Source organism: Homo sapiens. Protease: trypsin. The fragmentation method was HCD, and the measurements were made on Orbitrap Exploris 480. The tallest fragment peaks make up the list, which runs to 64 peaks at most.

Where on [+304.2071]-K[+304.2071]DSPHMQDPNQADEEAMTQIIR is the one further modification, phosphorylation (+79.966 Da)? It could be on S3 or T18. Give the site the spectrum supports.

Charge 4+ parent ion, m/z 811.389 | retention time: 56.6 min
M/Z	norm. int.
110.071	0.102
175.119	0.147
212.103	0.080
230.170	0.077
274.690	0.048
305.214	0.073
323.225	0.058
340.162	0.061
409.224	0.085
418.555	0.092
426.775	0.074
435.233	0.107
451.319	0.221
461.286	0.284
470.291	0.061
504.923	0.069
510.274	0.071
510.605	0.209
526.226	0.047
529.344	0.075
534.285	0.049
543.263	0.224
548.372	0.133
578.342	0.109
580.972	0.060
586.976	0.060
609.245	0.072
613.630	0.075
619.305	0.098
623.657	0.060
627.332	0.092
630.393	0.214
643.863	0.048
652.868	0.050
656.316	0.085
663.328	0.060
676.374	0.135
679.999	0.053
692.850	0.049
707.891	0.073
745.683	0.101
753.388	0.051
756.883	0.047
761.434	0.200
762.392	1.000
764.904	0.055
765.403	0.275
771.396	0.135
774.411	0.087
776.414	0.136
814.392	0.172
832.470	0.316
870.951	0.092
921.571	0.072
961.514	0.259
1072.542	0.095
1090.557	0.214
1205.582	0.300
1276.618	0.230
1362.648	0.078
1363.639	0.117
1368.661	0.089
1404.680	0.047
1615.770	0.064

The modification resides on S3; written in full, [+304.2071]-K[+304.2071]DS[+79.9663]PHMQDPNQADEEAMTQIIR. Checked against y7 at 832.470, y8 at 961.514 and y10 at 1205.582: S3 fits, no fit for T18.

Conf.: 0.99
Annotated peaks:
- 110.071: imm. H
- 175.119: y1
- 212.103: internal PN
- 305.214: tag ion
- 340.162: internal PNQ
- 418.555: b5+++
- 426.775: b2++
- 461.286: b3-H3PO4++
- 504.923: b7+++
- 510.274: b3++
- 526.226: internal PNQAD
- 529.344: y4
- 543.263: b8+++
- 578.342: b5-H3PO4++
- 609.245: internal PHMQD
- 613.630: b10+++
- 627.332: b5++
- 630.393: y5
- 643.863: b6-H3PO4++
- 656.316: b11+++
- 679.999: b12+++
- 692.850: b6++
- 707.891: b7-H3PO4++
- 756.883: b7++
- 761.434: y6
- 765.403: b8-H3PO4++
- 814.392: b8++
- 832.470: y7
- 870.951: b10-H3PO4++
- 921.571: b3-H3PO4
- 961.514: y8
- 1072.542: y9-H2O
- 1090.557: y9
- 1205.582: y10
- 1276.618: y11
- 1404.680: y12
- 1615.770: y14